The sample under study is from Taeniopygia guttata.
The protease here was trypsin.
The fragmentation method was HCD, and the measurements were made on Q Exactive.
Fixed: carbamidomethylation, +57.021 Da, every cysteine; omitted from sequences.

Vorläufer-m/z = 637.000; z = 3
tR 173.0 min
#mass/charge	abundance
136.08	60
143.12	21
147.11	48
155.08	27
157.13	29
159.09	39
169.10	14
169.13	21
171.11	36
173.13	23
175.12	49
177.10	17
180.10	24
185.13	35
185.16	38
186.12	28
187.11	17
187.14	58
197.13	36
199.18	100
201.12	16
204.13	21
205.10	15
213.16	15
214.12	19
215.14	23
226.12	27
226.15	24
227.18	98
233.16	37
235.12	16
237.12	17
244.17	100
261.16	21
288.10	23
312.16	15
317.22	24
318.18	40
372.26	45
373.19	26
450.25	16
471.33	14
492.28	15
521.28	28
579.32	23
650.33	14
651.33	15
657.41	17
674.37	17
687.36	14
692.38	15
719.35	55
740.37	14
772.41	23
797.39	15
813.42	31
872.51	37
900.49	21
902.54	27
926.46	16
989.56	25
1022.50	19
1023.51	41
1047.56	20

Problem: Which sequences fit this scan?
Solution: LGFLTSDQFDQWVKPK
ID confidence: 99%
Alternative assignments: -

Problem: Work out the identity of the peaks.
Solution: a2 (143.12), y1 (147.11), Imm-W (159.09), b2 (171.11), y2-H2O (226.15), y2 (244.17), b3 (318.18), y3 (372.26), y4 (471.33), y5 (657.41), y7 (900.49), y8 (1047.56)

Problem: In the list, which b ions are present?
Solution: b2 and b3.